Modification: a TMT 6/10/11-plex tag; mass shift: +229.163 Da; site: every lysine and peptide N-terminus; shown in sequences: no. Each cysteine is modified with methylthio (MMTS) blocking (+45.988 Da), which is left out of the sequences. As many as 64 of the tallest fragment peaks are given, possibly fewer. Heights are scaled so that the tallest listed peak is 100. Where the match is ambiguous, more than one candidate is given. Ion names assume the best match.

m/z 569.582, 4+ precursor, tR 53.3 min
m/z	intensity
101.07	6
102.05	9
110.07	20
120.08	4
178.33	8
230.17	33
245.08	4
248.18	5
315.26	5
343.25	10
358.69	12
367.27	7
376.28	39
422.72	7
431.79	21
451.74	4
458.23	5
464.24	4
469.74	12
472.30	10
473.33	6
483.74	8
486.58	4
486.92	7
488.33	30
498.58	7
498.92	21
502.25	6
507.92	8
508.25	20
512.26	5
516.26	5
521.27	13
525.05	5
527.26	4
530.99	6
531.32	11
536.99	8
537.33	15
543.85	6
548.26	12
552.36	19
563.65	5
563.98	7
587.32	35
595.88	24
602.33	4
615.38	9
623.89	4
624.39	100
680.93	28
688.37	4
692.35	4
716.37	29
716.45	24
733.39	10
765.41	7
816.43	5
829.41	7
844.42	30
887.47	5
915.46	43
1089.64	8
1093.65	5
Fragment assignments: 101.07 imm(Q), 102.05 imm(E), 230.17 whole tag, 245.08 int(ED), 315.26 a1, 343.25 b1, 367.27 y2(2+), 376.28 y1, 431.79 y3(2+), 472.30 b2, 488.33 y4(2+), 543.85 y5-17(2+), 552.36 y5(2+), 587.32 b3, 595.88 y6(2+), 615.38 y7-18(2+), 624.39 y7(2+), 680.93 y8(2+), 688.37 a4, 716.37 b4, 716.45 y9(2+), 816.43 a5, 844.42 b5, 887.47 a6, 915.46 b6
ID: IEDEQALGSQLQ(+0.98)KK
Chance of being right: 0.98
Elemental formula: C91[13C]12H174N21[15N]3O32 | Explained intensity: 63% | Bond coverage: 13 of 13 | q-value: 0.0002 | Neutral mass: 2274.299 Da

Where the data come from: The sample was obtained from Mus musculus. The sample: strain: C57BL/6J; material: quadriceps muscle; extract: TiO2 phosphopeptide enrichment (acetyl-lysine flow-through); sex: female; mixed groups: young, aged, aged + Corylin, pooled reference. Digestion was done with trypsin. These spectra were measured on Orbitrap Fusion Lumos.